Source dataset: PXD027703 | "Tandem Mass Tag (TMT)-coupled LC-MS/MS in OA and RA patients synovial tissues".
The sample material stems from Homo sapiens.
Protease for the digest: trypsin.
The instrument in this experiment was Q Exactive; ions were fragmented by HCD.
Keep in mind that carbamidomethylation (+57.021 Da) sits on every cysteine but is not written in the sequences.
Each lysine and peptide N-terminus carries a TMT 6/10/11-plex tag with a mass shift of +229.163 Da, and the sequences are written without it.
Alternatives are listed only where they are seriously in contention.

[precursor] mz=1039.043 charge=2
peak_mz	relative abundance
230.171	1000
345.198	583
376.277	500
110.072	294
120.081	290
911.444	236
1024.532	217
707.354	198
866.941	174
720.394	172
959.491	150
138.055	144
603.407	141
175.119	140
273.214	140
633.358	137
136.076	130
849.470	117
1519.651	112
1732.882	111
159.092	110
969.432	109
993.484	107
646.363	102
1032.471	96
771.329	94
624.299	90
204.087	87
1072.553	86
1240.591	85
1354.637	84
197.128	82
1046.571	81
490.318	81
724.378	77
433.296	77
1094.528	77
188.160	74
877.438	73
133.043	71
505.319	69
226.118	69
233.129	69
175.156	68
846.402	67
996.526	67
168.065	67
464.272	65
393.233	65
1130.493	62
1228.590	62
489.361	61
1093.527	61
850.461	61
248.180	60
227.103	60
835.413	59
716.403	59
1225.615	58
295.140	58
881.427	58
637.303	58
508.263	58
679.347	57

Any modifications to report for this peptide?
No, nothing to report.

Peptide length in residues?
14 amino acid residues.

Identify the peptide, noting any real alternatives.
DPPANLFEDMDLNK (very high, 99%)

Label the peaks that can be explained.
{"376.277": "y1+", "490.318": "y2+", "603.407": "y3+", "849.470": "y5+", "1093.527": "y7+", "1240.591": "y8+", "1732.882": "y13+", "866.941": "y13++", "345.198": "b1+", "724.378": "b5+", "1228.590": "b9+", "707.354": "b5-NH3+", "120.081": "immonium F", "230.171": "cleaved tag", "1094.528": "y7+ iso1"}

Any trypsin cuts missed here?
Count: 0.

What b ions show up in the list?
b1, b5 and b9.

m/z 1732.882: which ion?
At m/z 1732.882 the ion is y13+, which denotes the last 13 residues (PPANLFEDMDLNK), charge 1+.

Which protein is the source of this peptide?
Peptidyl-prolyl cis-trans isomerase FKBP10 (FKBP10, Q96AY3), residues 500 to 513.